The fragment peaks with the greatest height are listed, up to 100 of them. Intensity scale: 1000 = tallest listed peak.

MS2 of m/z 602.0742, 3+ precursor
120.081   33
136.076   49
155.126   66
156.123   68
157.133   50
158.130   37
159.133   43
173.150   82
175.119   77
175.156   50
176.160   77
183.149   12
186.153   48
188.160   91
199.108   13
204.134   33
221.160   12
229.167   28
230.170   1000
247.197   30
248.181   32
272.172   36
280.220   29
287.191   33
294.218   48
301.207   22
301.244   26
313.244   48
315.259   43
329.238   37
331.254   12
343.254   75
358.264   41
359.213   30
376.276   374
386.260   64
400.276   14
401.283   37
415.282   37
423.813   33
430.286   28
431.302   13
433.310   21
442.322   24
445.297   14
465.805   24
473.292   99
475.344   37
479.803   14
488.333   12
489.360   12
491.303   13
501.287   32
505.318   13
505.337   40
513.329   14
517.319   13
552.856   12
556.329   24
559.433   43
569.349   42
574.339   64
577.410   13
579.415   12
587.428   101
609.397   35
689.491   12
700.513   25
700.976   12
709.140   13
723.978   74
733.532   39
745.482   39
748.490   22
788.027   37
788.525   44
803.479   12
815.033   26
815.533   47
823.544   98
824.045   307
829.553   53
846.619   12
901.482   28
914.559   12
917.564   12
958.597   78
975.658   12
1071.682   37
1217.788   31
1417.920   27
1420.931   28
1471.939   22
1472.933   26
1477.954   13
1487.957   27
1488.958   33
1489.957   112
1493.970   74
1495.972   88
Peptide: (tmt)-K(tmt)LEEIK(tmt)K(tmt)
Probability: 0.45
Other contenders: (tmt)-K(tmt)IEELK(tmt)K(tmt) (0.45); (tmt)-K(tmt)LEEK(tmt)LK(tmt) (0.10)
What each peak is (first sequence):
* 230.170 = intact tag
* 294.218 = b1²⁺
* 358.264 = y1-H2O
* 376.276 = y1
* 415.282 = b3²⁺
* 423.813 = y3²⁺
* 479.803 = b4²⁺
* 488.333 = y4²⁺
* 552.856 = y5²⁺
* 559.433 = a1
* 587.428 = b1
* 609.397 = y6²⁺
* 700.513 = b2
* 733.532 = y2
* 829.553 = b3
* 846.619 = y3
* 958.597 = b4
* 975.658 = y4
* 1071.682 = b5
* 1217.788 = y6

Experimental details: Taxonomy: Mus musculus. The sample: material: liver. The digesting enzyme was trypsin. MS/MS acquired on Q Exactive HF.